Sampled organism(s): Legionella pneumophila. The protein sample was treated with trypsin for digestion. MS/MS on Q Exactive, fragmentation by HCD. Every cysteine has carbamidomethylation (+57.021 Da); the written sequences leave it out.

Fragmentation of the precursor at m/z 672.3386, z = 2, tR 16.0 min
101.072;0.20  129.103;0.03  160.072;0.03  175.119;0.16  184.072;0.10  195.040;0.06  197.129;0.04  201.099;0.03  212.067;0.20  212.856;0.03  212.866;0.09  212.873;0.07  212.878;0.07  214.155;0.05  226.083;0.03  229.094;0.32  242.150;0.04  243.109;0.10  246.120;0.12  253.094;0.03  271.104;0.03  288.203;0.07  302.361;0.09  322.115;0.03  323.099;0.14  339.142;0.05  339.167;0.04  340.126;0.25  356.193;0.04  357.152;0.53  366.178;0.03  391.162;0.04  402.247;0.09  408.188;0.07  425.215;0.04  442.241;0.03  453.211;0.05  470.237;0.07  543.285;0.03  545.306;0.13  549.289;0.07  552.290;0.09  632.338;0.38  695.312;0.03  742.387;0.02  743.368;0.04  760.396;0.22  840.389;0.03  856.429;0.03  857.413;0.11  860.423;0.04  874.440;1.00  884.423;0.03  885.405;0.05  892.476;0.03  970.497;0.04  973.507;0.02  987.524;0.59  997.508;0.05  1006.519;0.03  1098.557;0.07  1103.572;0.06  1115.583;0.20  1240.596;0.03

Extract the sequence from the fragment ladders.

At charge 2+, a precursor m/z of 672.3386 gives a neutral mass of 1342.663 Da.

In the y series, reading runs from the C-terminus and begins at water plus a proton (19.018):
y1 175.119: +156.101 = R
y2 288.203: +113.084 = L/I
y3 402.247: +114.044 = N
y4 545.306: +143.059 = E(+14.02)
y5 632.338: +87.032 = S
y6 760.396: +128.058 = Q
y7 874.440: +114.044 = N
y8 987.524: +113.084 = L/I
y9 1115.583: +128.059 = Q
Subtracting the last y ion from MH+: 228.09 = possibly M + P, or N + N (order not shown)

The b ladder begins at 1.007 (a proton) and is read from the N-terminus:
b2 229.094: +228.087 = possibly M + P, or N + N (order not shown)
b3 357.152: +128.058 = Q
b4 470.237: +113.085 = L/I

Result: <228.087>QLNQSE(me)NLR, incomplete where a mass is shown. Each L may be isoleucine.

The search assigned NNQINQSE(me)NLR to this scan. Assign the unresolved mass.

NN weighs 228.086, for the gap of 228.087.
The whole peptide comes to 1342.659 Da, against 1342.663 measured.

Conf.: high
Matched peaks: y1 (175.119) | y2 (288.203) | y3 (402.247) | y4 (545.306) | y5 (632.338) | y6 (760.396) | y7 (874.440) | y8 (987.524) | y9 (1115.583) | b2 (229.094) | b3 (357.152) | b4 (470.237) | y6-H2O (742.387) | y6-NH3 (743.368) | y7-H2O (856.429) | y7-NH3 (857.413) | y8-NH3 (970.497) | y9-NH3 (1098.557) | y9-H2O^2 (549.289) | b2-NH3 (212.067) | b3-H2O (339.142) | b3-NH3 (340.126) | b4-NH3 (453.211) | b6-NH3 (695.312) | a2 (201.099) | a4 (442.241) | internal QI-CO (214.155) | internal QI (242.150) | internal NQ (243.109) | internal NQI (356.193) | Imm-Q (101.072)